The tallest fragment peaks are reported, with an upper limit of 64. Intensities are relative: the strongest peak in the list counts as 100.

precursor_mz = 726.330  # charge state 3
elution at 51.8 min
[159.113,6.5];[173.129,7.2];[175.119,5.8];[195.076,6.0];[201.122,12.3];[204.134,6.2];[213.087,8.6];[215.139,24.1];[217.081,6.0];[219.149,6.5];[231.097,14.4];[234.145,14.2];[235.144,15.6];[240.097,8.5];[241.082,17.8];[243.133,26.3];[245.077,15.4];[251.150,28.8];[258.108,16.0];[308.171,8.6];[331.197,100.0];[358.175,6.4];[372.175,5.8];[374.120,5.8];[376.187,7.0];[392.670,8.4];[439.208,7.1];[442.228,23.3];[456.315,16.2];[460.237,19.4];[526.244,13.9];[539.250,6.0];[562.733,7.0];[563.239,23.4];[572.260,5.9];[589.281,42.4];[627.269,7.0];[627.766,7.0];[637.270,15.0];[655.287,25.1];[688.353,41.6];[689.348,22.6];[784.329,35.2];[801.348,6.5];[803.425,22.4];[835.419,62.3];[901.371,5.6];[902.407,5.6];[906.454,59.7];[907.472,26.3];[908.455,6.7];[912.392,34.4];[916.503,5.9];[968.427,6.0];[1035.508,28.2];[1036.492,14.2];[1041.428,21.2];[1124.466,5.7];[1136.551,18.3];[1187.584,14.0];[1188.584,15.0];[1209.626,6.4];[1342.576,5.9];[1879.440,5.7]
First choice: LHGMSEEQETEAFVEEPSK (firm)
Modifications: none | Molecular formula: C92H141N23O36S | Calculated monoisotopic mass: 2175.9630 Da | Intensity explained: 68% | Bonds covered: 16 of 18 | Protein: U2 snRNP-associated SURP motif-containing protein (U2SURP, O15042) | Location: 512-530 | Measured neutral mass: 2175.968 Da
Marked peaks: internal ET-H2O (213.09), internal SE (217.08), internal ET (231.10), y2 (234.15), internal EQ-H2O (240.10), b2 (251.15), internal EQ (258.11), b3 (308.17), y3 (331.20), internal FVE-H2O (358.18), internal FVE (376.19), b7(2+) (392.67), b4 (439.21), y4-H2O (442.23), y4 (460.24), b5 (526.24), b10-H2O(2+) (562.73), b10-NH3(2+) (563.24), y5-NH3 (572.26), y5 (589.28), b11-H2O(2+) (627.27), b11-H2O(2+) 13C (627.77), b6-H2O (637.27), b6 (655.29), y6 (688.35), b7 (784.33), y7 (835.42), y8 (906.45), b8 (912.39), y9 (1035.51), b9 (1041.43), b10-H2O (1124.47), y10 (1136.55), b12 (1342.58)

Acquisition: Sample organism: Homo sapiens. Sample conditions: strain: LoVo. The peptide ions were fragmented by HCD.